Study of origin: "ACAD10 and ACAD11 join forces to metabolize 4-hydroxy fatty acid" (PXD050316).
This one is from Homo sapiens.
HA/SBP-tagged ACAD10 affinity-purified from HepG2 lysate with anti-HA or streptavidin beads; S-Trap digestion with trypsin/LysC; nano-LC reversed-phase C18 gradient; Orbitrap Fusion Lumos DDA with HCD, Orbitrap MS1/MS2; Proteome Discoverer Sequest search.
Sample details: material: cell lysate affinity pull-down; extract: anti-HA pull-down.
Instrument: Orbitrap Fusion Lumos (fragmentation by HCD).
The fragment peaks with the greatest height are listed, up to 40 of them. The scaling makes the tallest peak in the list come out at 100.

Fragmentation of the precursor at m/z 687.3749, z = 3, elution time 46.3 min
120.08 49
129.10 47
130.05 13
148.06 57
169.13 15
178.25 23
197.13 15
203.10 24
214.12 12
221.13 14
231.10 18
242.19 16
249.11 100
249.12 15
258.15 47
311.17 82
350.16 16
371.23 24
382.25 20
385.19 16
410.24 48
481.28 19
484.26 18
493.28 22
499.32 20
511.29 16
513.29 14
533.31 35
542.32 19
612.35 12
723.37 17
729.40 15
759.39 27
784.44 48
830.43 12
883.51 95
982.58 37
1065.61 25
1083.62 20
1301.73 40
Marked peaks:
y2: 249.11
b9: 883.51
PVN internal: 311.17
y1: 148.06
Imm-F: 120.08
PVNV internal: 410.24
b8: 784.44
b3: 258.15
b13: 1301.73
b10: 982.58
b11-18^2: 533.31
y7: 759.39
b11-18: 1065.61
b4: 371.23
TT internal: 203.10
b5: 499.32
b11: 1083.62
b11^2: 542.32
y2-18: 231.10
PGMVV internal: 484.26
y3: 350.16
PGMV internal: 385.19
PVNVT internal: 511.29
LK internal: 242.19
PV-28 internal: 169.13
PV internal: 197.13
TF internal: 249.12
TF-28 internal: 221.13
y1-18: 130.05
VN internal: 214.12
y8: 830.43
Possible peptides:
#1 TGVLKPGMVVTFAPVNVTTE, very high
Modifications: none | Precursor error: +0.2 ppm | Order taken from the database: T1-V3, P6-M8, P14-V17